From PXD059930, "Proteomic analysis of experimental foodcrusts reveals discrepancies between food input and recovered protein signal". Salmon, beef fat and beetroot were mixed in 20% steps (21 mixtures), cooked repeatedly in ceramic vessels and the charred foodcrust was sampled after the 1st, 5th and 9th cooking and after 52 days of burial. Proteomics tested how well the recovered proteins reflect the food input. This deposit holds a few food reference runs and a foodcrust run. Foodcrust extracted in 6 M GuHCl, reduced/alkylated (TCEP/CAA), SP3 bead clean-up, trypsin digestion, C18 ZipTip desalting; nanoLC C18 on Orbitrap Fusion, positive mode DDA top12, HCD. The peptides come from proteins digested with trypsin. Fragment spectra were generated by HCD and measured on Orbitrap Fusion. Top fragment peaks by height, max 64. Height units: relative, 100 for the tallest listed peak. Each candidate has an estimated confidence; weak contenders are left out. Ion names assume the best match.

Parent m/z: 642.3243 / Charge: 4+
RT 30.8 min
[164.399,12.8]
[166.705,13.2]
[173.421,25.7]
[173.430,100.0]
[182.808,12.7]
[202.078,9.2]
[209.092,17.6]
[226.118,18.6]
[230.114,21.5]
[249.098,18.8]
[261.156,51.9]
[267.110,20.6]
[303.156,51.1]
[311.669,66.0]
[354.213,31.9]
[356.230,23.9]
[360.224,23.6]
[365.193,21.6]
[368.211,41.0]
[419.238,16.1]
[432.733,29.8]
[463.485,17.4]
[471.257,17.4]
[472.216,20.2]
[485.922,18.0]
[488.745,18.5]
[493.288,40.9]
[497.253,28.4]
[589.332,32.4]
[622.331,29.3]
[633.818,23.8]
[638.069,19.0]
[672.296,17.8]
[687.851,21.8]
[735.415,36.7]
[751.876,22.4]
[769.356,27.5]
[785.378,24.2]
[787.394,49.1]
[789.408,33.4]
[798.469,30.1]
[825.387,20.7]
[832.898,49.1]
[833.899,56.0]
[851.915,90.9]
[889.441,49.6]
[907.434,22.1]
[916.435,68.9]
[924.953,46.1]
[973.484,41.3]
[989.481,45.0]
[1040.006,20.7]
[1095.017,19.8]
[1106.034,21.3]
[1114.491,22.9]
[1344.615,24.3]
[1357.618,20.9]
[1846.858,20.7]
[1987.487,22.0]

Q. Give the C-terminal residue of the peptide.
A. Lysine (K).

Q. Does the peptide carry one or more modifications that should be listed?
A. No modification to report.

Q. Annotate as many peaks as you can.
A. 261.156 [y2 +NK]; 360.224 [y3 +V]; 589.332 [y5 +TQ]; 789.408 [y7 +AE]; 751.876 [y13++]; 787.394 [y14++ +A]; 851.915 [y15++ +E]; 916.435 [y16++ +E]; 1106.034 [y19++ +HEL]; 356.230 [b3 +KVQ]; 493.288 [b4 +H]; 622.331 [b5 +E]; 311.669 [b5++]; 735.415 [b6 +L]; 368.211 [b6++]; 432.733 [b7++ +E]; 497.253 [b8++ +E]; 832.898 [b14++]; 889.441 [b15++ +I]; 924.953 [b16++ +A]; 989.481 [b17++ +E]; 1040.006 [b18++ +T]; 471.257 [y4-NH3]; 907.434 [y16-H2O++]; 303.156 [b5-NH3++]; 488.745 [b8-NH3++]; 1095.017 [b19-H2O++]; 638.069 [p-NH3++++]; 230.114 [internal TQ]; 249.098 [internal HE-H2O]; 267.110 [internal HE]; 365.193 [internal VQH]; 472.216 [internal ERAD]

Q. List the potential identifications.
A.
1. KVQHELEEAEERADIAETQVNK, firm, 99%